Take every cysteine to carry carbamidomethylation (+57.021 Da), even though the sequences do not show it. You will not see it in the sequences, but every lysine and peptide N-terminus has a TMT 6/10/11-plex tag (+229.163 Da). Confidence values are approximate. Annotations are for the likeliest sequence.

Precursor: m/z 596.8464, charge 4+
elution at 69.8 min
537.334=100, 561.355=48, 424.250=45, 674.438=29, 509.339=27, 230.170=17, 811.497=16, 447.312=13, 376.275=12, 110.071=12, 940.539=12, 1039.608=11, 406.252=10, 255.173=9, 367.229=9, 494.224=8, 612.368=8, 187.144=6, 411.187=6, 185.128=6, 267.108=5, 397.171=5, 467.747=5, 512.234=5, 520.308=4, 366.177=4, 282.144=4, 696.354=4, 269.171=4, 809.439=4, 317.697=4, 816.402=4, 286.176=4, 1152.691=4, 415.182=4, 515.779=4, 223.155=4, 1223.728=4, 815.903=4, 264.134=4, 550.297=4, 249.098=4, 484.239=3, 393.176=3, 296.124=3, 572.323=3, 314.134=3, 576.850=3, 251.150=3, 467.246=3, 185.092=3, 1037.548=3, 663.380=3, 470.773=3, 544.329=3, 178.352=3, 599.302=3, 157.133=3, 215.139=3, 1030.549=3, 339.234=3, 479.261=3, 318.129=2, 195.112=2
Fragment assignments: 376.28 is y1 +K, 447.31 is y2 +A, 561.36 is y3 +N, 674.44 is y4 +I, 811.50 is y5 +H, 406.25 is y5(2+), 940.54 is y6 +E, 470.77 is y6(2+), 1039.61 is y7 +V, 520.31 is y7(2+), 1152.69 is y8 +I, 576.85 is y8(2+), 1223.73 is y9 +A, 612.37 is y9(2+), 367.23 is b1 +H, 424.25 is b2 +G, 537.33 is b3 +L, 269.17 is b3(2+), 317.70 is b4(2+) +P, 544.33 is y3-NH3, 1030.55 is b8-H2O, 515.78 is b8-H2O(2+), 572.32 is b9-H2O(2+), 339.23 is a1, 509.34 is a3, 157.13 is int(IA-CO), 185.09 is int(PS), 185.13 is int(IA), 187.14 is int(TI-CO), 195.11 is int(PP), 215.14 is int(TI), 223.16 is int(HI-CO), 249.10 is int(EH-H2O), 251.15 is int(HI), 264.13 is int(PPS-H2O), 267.11 is int(EH), 282.14 is int(PPS), 286.18 is int(TIA), 296.12 is int(PSE-H2O), 314.13 is int(PSE), 318.13 is int(SET), 366.18 is int(VEH), 411.19 is int(PPSE), 415.18 is int(PSET), 479.26 is int(IVEH), 512.23 is int(PPSET), 599.30 is int(PSETIA), 110.07 is H immonium, 230.17 is whole tag
Candidates: {"HGLPPSETIAIVEHINAK": 0.99}
Formula: C102[13C]8H180N26[15N]2O30; Calculated monoisotopic mass: 2383.3629 Da; Precursor mass error: -2.7 ppm; Explained intensity: 88%; From protein: Pyridoxal phosphate homeostasis protein (PLPBP, O94903); Position in protein: 154-171; Protein's organism: Homo sapiens; Observed mass: 2383.356 Da; Order not fixed by the main ion series: P5-I9

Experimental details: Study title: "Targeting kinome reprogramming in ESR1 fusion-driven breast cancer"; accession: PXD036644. Species in the dataset: Homo sapiens and Mus musculus. Sample details: material: patient-derived xenograft tumor; clinical group: ER-positive breast cancer; fraction: 05. Peptides were generated by digestion with trypsin. Acquisition: HCD on LTQ Orbitrap.